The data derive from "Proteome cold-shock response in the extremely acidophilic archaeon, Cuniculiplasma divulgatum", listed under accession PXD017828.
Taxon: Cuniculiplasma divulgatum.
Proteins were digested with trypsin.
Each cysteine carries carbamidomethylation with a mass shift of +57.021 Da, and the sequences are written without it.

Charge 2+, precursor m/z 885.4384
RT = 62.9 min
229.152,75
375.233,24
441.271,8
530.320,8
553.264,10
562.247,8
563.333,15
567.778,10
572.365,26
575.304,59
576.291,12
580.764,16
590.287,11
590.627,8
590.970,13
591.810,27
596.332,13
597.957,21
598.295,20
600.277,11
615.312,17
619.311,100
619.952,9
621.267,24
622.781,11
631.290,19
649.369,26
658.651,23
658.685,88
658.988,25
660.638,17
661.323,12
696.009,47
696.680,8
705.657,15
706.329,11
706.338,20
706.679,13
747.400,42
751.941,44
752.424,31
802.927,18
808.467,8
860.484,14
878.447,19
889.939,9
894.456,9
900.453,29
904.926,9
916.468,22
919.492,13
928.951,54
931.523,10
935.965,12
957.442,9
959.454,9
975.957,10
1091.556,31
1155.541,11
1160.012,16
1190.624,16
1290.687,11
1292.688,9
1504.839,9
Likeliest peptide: VSYETVCALSDAVSIR
Conf.: high
Chemical formula: C75H124N20O27S
Bonds covered: 6 of 15
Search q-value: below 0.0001
Precursor neutral mass: 1768.862 Da
Order taken from the database: V1-T5, S10-V13, S14-R16
Annotated peaks:
229.152,75 n/a
375.233,24 y3
441.271,8 n/a
530.320,8 n/a
553.264,10 n/a
562.247,8 b5-18
563.333,15 n/a
567.778,10 n/a
572.365,26 n/a
575.304,59 n/a
576.291,12 n/a
580.764,16 n/a
590.287,11 n/a
590.627,8 n/a
590.970,13 n/a
591.810,27 n/a
596.332,13 n/a
597.957,21 n/a
598.295,20 n/a
600.277,11 n/a
615.312,17 n/a
619.311,100 n/a
619.952,9 n/a
621.267,24 n/a
622.781,11 n/a
631.290,19 n/a
649.369,26 n/a
658.651,23 n/a
658.685,88 n/a
658.988,25 n/a
660.638,17 n/a
661.323,12 b6-18
696.009,47 n/a
696.680,8 n/a
705.657,15 n/a
706.329,11 n/a
706.338,20 n/a
706.679,13 n/a
747.400,42 y7
751.941,44 n/a
752.424,31 n/a
802.927,18 n/a
808.467,8 n/a
860.484,14 y8
878.447,19 n/a
889.939,9 n/a
894.456,9 n/a
900.453,29 n/a
904.926,9 n/a
916.468,22 n/a
919.492,13 n/a
928.951,54 n/a
931.523,10 y9
935.965,12 n/a
957.442,9 n/a
959.454,9 n/a
975.957,10 n/a
1091.556,31 y10
1155.541,11 n/a
1160.012,16 n/a
1190.624,16 y11
1290.687,11 n/a
1292.688,9 n/a
1504.839,9 n/a